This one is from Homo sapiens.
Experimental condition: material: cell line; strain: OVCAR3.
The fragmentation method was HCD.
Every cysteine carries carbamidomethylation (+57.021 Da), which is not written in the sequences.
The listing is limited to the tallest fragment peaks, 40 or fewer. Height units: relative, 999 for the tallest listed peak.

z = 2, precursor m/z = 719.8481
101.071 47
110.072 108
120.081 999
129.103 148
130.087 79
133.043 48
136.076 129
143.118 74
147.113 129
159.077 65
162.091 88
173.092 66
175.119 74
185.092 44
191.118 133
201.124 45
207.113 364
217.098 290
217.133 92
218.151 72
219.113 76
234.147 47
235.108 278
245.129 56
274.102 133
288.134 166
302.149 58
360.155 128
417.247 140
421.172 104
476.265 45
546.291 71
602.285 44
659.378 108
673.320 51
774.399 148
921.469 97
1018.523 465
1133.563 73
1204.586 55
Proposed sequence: FSADPFDLEAQAK (confidence 99%)
Modified residues: none
Monoisotopic mass: 1437.6776 Da
Error: +2.8 ppm
Matched intensity: 80%
Cleavages seen: 9 of 12
Protein's organism: Homo sapiens
Observed mass: 1437.682 Da
Order not shown by the fragments: F1-S2, A3-D4, A10-Q11
Peak assignments:
y1: 147.113
y2: 218.151
y4: 417.247
y5: 546.291
y6: 659.378
y7: 774.399
y8: 921.469
y9: 1018.523
y11: 1204.586
b2: 235.108
b4: 421.172
y1-H2O: 129.103
y1-NH3: 130.087
y2-NH3: 201.124
b2-H2O: 217.098
b3-H2O: 288.134
a2: 207.113
int SA: 159.077
int PF-CO: 217.133
int PF: 245.129
int SAD: 274.102
int DPF: 360.155
int PFDLE: 602.285
int PFDLEA: 673.320
immonium Q: 101.071
immonium F: 120.081